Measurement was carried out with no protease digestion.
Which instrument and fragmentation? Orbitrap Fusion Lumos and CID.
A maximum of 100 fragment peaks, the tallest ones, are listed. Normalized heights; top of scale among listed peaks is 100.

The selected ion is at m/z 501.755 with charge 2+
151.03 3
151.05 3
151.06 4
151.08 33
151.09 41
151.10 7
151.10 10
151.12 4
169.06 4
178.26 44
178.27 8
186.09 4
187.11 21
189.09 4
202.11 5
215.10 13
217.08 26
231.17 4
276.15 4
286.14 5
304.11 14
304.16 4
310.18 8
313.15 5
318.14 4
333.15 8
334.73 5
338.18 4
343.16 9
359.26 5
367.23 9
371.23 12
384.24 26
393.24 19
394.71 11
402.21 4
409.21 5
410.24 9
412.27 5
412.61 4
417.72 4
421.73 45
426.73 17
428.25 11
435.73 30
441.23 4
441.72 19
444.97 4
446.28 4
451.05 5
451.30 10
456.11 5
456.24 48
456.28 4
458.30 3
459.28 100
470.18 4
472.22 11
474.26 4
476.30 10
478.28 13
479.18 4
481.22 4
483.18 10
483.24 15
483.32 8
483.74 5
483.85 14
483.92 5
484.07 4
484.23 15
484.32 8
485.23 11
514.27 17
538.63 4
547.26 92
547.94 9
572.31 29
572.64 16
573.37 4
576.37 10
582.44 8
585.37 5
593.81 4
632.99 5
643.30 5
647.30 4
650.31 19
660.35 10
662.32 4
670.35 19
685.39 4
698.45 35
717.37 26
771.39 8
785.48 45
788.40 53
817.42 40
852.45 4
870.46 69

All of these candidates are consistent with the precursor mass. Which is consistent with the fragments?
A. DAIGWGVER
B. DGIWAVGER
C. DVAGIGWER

C; DVAGIGWER.

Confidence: 95%
Peaks accounted for: a2 at 187.11, b2 at 215.10, b3 at 286.14, y2 at 304.16, b4 at 343.16, y7++ at 394.71, a5 at 428.25, b5 at 456.24, y4 at 547.26, y5 at 660.35, y6 at 717.37, y7-NH3 at 771.39, y7 at 788.40
Probable co-eluting peptide: SESPIEKVL (2+, m/z 501.28): b2 at 217.08, y2 at 231.17, b3 at 304.11, y3 at 359.26, b6 at 643.30, y6 at 698.45, y7 at 785.48, b8 at 870.46